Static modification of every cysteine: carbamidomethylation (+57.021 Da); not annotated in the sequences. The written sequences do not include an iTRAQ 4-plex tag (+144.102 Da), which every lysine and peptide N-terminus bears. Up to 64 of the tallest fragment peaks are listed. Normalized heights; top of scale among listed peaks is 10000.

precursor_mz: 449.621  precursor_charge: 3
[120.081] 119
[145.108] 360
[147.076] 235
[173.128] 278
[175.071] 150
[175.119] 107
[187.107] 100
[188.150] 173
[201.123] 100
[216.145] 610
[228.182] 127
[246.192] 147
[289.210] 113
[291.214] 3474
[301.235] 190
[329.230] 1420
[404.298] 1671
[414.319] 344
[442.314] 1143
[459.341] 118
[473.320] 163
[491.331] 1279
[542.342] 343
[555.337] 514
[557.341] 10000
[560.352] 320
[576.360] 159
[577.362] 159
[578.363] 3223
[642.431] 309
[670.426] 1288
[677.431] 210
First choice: ALIDIVSSLK - 99%
PTMs: only the fixed ones
Matched intensity: 93%
Bonds covered: 9 of 9
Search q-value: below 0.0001
Order taken from the database: none
Annotation:
| m/z | ion |
|---|---|
| 291.214 | y1 |
| 404.298 | y2 |
| 491.331 | y3 |
| 578.363 | y4 |
| 677.431 | y5 |
| 216.145 | b1 |
| 329.230 | b2 |
| 442.314 | b3 |
| 557.341 | b4 |
| 670.426 | b5 |
| 473.320 | y3-H2O |
| 560.352 | y4-H2O |
| 188.150 | a1 |
| 301.235 | a2 |
| 414.319 | a3 |
| 642.431 | a5 |
| 147.076 | internal-SS-CO |
| 173.128 | internal-SL-CO |
| 175.071 | internal-SS |
| 187.107 | internal-VS |
| 201.123 | internal-SL |
| 145.108 | tag ion |

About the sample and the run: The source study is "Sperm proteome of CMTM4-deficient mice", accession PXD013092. The material is from Mus musculus. The sample: material: sperm; itraq mix: Cmtm4 knockout and wild type. Protease for the digest: trypsin. Which instrument? Q Exactive.